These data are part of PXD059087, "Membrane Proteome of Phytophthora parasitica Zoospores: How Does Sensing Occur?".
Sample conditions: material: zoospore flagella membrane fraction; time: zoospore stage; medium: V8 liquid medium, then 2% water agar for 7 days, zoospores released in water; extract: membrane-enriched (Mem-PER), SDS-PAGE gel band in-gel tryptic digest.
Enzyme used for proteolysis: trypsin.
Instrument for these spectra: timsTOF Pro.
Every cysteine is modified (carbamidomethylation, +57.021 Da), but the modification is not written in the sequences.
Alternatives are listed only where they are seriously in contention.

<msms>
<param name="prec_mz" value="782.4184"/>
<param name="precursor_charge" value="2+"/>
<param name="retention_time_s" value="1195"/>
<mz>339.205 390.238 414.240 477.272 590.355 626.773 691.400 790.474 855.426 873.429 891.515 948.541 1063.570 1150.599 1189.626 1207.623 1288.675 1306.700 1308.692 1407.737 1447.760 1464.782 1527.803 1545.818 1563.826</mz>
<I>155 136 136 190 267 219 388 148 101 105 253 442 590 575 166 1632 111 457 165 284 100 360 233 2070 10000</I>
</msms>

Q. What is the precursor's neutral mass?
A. 1562.822 Da = 2 × (m/z − 1.00728).

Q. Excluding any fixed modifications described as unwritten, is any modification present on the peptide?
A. None to report.

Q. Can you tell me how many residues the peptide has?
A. The peptide is 17 residues long.

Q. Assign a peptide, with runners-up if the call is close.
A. VGTVGSDGTVTLSTAAK
Certainty: 0.99

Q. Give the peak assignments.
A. 339.205 -> b4-H2O+; 390.238 -> y4+; 414.240 -> b5+; 477.272 -> y5+; 590.355 -> y6+; 691.400 -> y7+; 790.474 -> y8+; 855.426 -> b10-H2O+; 873.429 -> b10+; 891.515 -> y9+; 948.541 -> y10+; 1063.570 -> y11+; 1150.599 -> y12+; 1189.626 -> y13-H2O+; 1207.623 -> y13+; 1288.675 -> y14-H2O+; 1306.700 -> y14+; 1407.737 -> y15+; 1447.760 -> y16-NH3+; 1464.782 -> y16+; 1563.826 -> p+